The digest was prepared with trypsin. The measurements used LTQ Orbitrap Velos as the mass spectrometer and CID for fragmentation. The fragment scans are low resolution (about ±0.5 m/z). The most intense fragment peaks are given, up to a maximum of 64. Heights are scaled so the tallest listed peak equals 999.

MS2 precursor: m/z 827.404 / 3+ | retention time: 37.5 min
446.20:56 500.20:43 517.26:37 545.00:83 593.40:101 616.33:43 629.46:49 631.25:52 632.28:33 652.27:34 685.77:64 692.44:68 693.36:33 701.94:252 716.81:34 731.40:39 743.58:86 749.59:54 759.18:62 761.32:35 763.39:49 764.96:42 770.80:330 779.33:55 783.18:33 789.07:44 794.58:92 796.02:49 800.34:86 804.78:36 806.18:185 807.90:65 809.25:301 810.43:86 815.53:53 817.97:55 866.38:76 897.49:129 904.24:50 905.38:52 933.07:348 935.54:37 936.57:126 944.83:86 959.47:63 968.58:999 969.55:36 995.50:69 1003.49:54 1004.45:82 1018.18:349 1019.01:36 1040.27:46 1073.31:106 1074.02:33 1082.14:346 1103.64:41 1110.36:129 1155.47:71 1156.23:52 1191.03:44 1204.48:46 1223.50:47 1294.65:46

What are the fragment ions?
{"593.40": "y5", "692.44": "y6", "779.33": "y7", "866.38": "y8", "995.50": "y9", "1110.36": "y10", "1223.50": "y11", "1294.65": "y12", "897.49": "y16^2", "933.07": "y17^2", "968.58": "y18^2", "1018.18": "y19^2", "1082.14": "y20^2", "770.80": "y21^3", "1191.03": "y22^2", "794.58": "y22^3", "446.20": "b4", "616.33": "b6", "629.46": "b12^2", "743.58": "b14^2", "807.90": "b15^2", "944.83": "b18^2", "1073.31": "y20-H2O^2", "693.36": "y6 M+1"}

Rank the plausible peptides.
1. VAM[Oxidation]QVAAM[Oxidation]RPVALDESSVSEETK | confident

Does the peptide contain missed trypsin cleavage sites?
Missed cleavages: none.

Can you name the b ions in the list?
b4, b6, b12, b14, b15 and b18.

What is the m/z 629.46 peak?
It is b12^2 at m/z 629.46: the first 12 residues (VAMQVAAMRPVA), charge 2+.